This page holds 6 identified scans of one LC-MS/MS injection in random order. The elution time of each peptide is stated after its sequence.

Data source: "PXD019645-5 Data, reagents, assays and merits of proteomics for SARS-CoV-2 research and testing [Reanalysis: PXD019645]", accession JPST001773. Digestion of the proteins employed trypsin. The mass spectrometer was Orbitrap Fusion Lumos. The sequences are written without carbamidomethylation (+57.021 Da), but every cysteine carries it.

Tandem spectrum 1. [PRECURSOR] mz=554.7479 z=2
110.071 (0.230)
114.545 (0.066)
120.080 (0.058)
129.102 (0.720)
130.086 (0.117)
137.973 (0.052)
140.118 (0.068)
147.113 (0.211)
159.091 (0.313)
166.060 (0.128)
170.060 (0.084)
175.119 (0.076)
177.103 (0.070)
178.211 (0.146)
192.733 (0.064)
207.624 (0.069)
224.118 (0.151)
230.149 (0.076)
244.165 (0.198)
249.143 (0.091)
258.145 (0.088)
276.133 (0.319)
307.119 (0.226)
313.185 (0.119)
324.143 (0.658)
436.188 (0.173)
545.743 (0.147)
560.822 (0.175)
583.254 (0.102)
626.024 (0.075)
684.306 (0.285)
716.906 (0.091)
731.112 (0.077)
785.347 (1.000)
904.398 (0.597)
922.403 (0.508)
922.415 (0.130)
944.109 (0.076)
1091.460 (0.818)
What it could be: {"WHTTFCEK": "99%"}
Annotation: 110.071 [immonium H], 120.080 [immonium F], 129.102 [y1-H2O], 130.086 [y1-NH3], 147.113 [y1], 159.091 [immonium W], 258.145 [y2-H2O], 324.143 [b2], 436.188 [y3], 545.743 [parent-H2O++], 583.254 [y4], 684.306 [y5], 785.347 [y6], 904.398 [y7-H2O], 922.403 [y7]
Retention time: 5.0 min

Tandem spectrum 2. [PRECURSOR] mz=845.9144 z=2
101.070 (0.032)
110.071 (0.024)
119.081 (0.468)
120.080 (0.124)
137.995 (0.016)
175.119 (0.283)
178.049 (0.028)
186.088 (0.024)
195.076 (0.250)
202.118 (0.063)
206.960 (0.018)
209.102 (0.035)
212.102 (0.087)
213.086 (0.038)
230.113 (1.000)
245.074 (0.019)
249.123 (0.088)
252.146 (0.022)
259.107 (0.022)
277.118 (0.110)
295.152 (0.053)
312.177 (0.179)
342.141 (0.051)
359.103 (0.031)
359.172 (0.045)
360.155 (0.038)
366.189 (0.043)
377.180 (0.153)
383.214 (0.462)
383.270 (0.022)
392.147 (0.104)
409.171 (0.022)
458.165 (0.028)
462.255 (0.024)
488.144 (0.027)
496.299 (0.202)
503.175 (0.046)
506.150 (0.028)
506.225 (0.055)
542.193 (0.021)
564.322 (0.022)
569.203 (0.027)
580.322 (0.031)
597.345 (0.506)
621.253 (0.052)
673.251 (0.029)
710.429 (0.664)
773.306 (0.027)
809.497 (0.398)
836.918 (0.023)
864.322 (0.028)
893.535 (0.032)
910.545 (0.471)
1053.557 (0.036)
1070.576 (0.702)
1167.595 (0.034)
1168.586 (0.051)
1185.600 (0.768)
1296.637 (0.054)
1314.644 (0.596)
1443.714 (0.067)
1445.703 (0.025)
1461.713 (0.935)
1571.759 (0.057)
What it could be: {"TQFEDCTVLTIAHR": "99%"}
Annotation: 101.070 [immonium Q], 110.071 [immonium H], 120.080 [immonium F], 175.119 [y1], 202.118 [a2], 209.102 [AH internal], 212.102 [b2-H2O], 213.086 [b2-NH3], 230.113 [b2], 249.123 [FE-CO internal], 259.107 [FE-H2O internal], 277.118 [FE internal], 295.152 [y2-NH3], 312.177 [y2], 359.172 [b3-H2O], 360.155 [b3-NH3], 366.189 [y3-NH3], 377.180 [b3], 383.214 [y3], 392.147 [FED internal], 496.299 [y4], 506.225 [b4], 580.322 [y5-NH3], 597.345 [y5], 621.253 [b5], 710.429 [y6], 809.497 [y7], 864.322 [b7-H2O], 910.545 [y8], 1053.557 [y9-NH3], 1070.576 [y9], 1167.595 [y10-H2O], 1168.586 [y10-NH3], 1185.600 [y10], 1296.637 [y11-H2O], 1314.644 [y11], 1443.714 [y12-H2O], 1461.713 [y12], 1571.759 [y13-H2O]
Retention time: 9.6 min

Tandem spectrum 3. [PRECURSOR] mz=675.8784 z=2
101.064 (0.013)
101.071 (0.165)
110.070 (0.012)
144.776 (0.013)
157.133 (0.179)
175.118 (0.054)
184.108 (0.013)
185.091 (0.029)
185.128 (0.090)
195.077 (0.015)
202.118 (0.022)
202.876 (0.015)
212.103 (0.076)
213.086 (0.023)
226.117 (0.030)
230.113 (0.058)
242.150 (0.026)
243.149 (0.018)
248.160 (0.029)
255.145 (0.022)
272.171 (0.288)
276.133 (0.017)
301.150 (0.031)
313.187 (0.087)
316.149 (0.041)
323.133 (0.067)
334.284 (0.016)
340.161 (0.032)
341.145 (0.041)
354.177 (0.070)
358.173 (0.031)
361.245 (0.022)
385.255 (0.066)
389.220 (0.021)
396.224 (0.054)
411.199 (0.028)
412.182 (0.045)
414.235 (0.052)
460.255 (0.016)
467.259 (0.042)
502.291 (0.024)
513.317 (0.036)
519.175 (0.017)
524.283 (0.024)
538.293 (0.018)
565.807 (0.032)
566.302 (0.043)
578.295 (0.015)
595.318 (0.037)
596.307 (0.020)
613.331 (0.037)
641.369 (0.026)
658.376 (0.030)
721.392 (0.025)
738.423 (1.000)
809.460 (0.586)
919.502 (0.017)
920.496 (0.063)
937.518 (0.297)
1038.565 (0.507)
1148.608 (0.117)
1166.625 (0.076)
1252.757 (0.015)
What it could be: {"ALQTQAPQQIPR": "99%"}
Annotation: 101.071 [immonium Q], 157.133 [a2], 175.118 [y1], 185.128 [b2], 202.118 [QT-CO internal], 212.103 [QT-H2O internal], 226.117 [PQ internal], 230.113 [QT internal], 242.150 [LQ internal], 255.145 [y2-NH3], 272.171 [y2], 301.150 [TQA internal], 313.187 [b3], 340.161 [QTQ-H2O internal], 354.177 [PQQ internal], 358.173 [QTQ internal], 385.255 [y3], 396.224 [b4-H2O], 414.235 [b4], 467.259 [PQQI internal], 513.317 [y4], 524.283 [b5-H2O], 595.318 [b6-H2O], 596.307 [b6-NH3], 613.331 [b6], 641.369 [y5], 721.392 [y6-NH3], 738.423 [y6], 809.460 [y7], 920.496 [y8-NH3], 937.518 [y8], 1038.565 [y9], 1148.608 [y10-H2O], 1166.625 [y10]
Retention time: 6.8 min

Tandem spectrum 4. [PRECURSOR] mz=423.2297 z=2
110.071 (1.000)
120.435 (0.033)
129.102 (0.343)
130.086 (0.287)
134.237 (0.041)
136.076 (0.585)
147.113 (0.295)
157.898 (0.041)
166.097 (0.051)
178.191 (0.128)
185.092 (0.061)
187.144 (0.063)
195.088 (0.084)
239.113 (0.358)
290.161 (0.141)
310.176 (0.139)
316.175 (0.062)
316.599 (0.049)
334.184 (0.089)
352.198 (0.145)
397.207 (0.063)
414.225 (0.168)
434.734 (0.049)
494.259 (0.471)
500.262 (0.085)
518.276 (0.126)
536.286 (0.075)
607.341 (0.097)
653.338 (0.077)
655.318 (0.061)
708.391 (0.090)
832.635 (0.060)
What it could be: {"HTLPSYK": "99%"}
Annotation: 110.071 [immonium H], 129.102 [y1-H2O], 130.086 [y1-NH3], 136.076 [immonium Y], 147.113 [y1], 185.092 [PS internal], 239.113 [b2], 310.176 [y2], 334.184 [b3-H2O], 352.198 [b3], 397.207 [y3], 414.225 [parent-H2O++], 494.259 [y4], 518.276 [b5-H2O], 536.286 [b5], 607.341 [y5], 708.391 [y6]
Retention time: 3.5 min

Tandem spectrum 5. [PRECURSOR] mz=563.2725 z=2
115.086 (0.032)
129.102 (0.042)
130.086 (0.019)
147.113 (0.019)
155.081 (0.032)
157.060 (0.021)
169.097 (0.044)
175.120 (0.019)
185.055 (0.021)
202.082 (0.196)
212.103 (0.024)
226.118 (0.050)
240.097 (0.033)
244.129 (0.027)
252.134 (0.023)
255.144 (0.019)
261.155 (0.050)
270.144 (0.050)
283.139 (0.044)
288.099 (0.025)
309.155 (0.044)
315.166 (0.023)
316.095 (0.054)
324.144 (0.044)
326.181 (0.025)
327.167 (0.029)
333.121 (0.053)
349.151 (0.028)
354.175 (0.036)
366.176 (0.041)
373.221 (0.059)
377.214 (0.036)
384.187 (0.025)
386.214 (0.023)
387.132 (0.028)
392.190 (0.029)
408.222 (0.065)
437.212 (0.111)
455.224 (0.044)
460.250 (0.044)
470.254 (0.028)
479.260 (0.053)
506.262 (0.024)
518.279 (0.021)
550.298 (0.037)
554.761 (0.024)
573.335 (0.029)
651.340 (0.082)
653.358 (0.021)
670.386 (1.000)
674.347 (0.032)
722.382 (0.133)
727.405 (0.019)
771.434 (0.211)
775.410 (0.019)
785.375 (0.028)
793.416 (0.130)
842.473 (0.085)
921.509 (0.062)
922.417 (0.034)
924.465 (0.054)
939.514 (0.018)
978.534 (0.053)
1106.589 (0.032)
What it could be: {"SNMAATAAFNK": "99%"}
Annotation: 129.102 [y1-H2O], 130.086 [y1-NH3], 147.113 [y1], 185.055 [b2-NH3], 202.082 [b2], 244.129 [y2-NH3], 261.155 [y2], 315.166 [AATA internal], 316.095 [b3-NH3], 326.181 [y6++], 333.121 [b3], 387.132 [b4-NH3], 408.222 [y3], 479.260 [y4], 550.298 [y5], 554.761 [parent-NH3++], 651.340 [y6], 722.382 [y7], 775.410 [y8-H2O], 793.416 [y8], 924.465 [y9]
Retention time: 6.2 min

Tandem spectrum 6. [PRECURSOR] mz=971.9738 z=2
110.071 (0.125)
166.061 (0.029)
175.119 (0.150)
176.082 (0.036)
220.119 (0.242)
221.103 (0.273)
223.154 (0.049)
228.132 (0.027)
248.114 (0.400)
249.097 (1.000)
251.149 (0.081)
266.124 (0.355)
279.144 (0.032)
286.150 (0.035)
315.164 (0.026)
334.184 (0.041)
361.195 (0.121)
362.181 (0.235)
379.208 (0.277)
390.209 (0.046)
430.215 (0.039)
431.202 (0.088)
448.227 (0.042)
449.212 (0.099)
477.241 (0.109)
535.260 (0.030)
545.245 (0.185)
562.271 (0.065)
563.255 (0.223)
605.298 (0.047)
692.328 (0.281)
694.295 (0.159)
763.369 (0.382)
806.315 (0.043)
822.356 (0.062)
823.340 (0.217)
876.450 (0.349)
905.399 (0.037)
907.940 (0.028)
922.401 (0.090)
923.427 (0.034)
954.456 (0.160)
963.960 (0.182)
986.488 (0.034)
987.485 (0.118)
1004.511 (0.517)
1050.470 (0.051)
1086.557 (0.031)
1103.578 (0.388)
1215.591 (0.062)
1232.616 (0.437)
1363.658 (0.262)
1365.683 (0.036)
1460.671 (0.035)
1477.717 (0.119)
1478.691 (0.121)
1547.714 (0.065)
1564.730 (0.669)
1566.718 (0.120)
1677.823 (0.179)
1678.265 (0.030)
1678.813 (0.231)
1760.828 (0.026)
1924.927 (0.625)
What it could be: {"QHLSNMEVQLASQSSQR": "99%"}
Annotation: 110.071 [immonium H], 175.119 [y1], 223.154 [HL-CO internal], 228.132 [VQ internal], 248.114 [b2-H2O], 249.097 [b2-NH3], 251.149 [HL internal], 266.124 [b2], 286.150 [y2-NH3], 315.164 [LSN internal], 361.195 [b3-H2O], 362.181 [b3-NH3], 379.208 [b3], 390.209 [y3], 430.215 [y8-NH3++], 448.227 [b4-H2O], 449.212 [b4-NH3], 477.241 [y4], 562.271 [b5-H2O], 563.255 [b5-NH3], 605.298 [y5], 692.328 [y6], 694.295 [b6-NH3], 763.369 [y7], 822.356 [b7-H2O], 823.340 [b7-NH3], 876.450 [y8], 907.940 [y16++], 922.401 [b8-NH3], 986.488 [y9-H2O], 987.485 [y9-NH3], 1004.511 [y9], 1050.470 [b9-NH3], 1086.557 [y10-NH3], 1103.578 [y10], 1215.591 [y11-NH3], 1232.616 [y11], 1363.658 [y12], 1460.671 [y13-NH3], 1477.717 [y13], 1547.714 [y14-NH3], 1564.730 [y14], 1677.823 [y15], 1678.813 [y15 isotope]
Retention time: 6.8 min